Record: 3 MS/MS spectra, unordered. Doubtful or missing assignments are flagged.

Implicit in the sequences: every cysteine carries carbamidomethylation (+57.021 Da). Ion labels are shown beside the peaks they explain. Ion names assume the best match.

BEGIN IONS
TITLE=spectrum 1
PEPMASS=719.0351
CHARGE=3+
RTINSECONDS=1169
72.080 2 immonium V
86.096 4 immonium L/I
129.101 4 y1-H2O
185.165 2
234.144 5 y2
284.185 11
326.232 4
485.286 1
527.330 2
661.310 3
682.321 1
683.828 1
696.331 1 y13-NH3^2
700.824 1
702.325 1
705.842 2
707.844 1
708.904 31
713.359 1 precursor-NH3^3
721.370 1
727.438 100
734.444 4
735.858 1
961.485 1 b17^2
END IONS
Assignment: KVICFVDVSTLTAEDKDSK
Chance of being right: 60%
Close rivals: none of these - 40%
Measured neutral mass: 2154.083 Da

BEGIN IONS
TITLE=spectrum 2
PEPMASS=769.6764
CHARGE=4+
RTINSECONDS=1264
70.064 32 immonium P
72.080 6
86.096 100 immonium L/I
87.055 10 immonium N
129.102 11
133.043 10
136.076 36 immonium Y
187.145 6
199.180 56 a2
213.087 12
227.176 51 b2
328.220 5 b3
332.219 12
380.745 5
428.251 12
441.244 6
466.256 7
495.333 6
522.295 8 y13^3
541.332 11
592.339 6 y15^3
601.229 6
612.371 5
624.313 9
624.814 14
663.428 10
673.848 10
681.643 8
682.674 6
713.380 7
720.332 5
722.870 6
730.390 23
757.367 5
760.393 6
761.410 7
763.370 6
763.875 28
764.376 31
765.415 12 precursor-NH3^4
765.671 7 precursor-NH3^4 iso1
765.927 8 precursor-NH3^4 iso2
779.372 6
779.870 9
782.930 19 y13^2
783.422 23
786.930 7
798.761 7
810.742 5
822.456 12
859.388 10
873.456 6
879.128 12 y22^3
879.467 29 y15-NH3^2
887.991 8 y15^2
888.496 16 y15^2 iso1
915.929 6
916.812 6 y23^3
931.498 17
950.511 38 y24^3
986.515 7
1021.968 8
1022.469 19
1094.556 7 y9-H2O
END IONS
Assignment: LITLQNPETKYPLPLIEKEQISHNTR
Chance of being right: 60%
Close rivals: none of these - 40%
Measured neutral mass: 3074.676 Da

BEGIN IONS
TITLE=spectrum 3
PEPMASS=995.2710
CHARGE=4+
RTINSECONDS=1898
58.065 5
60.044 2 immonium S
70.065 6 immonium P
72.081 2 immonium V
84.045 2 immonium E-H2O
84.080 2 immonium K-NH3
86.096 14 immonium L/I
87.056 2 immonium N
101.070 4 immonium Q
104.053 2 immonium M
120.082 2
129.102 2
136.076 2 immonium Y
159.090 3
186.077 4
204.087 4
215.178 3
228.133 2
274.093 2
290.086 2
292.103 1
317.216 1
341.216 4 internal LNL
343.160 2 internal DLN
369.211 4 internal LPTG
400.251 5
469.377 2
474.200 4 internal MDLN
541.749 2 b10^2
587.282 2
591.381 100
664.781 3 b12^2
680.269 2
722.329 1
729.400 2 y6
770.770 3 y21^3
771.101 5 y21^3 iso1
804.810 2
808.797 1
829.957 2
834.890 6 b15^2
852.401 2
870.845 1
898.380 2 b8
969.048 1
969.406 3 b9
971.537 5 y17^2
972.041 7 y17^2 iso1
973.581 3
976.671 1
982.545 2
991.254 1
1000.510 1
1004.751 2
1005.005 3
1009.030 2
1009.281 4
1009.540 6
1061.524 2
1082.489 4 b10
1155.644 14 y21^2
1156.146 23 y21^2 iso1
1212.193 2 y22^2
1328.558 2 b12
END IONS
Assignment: HLEGMSDQAIMDLNLPTGIPIVYELDAALKPTKPMR
Chance of being right: 60%
Close rivals: none of these - 40%
Measured neutral mass: 3977.055 Da

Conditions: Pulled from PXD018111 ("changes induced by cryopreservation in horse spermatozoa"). The sample derives from Equus caballus. The protein sample was treated with trypsin for digestion. Fragmentation used: CID.